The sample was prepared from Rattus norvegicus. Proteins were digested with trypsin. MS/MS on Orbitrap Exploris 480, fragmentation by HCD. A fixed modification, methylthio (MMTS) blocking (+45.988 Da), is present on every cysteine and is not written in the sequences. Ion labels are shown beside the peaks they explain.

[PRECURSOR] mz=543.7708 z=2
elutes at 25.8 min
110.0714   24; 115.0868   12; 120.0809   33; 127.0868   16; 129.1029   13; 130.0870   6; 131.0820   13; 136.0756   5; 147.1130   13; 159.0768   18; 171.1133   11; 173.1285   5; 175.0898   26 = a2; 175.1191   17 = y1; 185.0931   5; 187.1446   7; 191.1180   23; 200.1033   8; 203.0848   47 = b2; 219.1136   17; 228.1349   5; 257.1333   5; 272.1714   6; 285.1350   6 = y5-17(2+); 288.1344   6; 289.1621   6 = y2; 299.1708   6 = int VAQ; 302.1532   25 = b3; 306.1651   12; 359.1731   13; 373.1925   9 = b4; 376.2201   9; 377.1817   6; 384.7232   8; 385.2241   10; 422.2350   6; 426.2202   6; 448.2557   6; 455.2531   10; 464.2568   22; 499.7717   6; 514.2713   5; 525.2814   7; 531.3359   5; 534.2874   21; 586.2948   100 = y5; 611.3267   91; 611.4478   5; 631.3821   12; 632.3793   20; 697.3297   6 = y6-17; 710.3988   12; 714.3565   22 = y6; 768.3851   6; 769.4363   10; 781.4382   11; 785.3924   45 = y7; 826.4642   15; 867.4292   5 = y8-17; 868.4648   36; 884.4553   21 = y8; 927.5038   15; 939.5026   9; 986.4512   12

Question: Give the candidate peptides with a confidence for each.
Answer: AMVAQPAENR, 99%

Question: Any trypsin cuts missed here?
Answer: Count: 0.

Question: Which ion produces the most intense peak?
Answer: m/z: 586.2948 | Ion: y5 | Description: the last 5 residues (PAENR), charge 1+

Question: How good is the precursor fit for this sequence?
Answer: The m/z should be 543.7717 in theory, so the error is -1.6 ppm.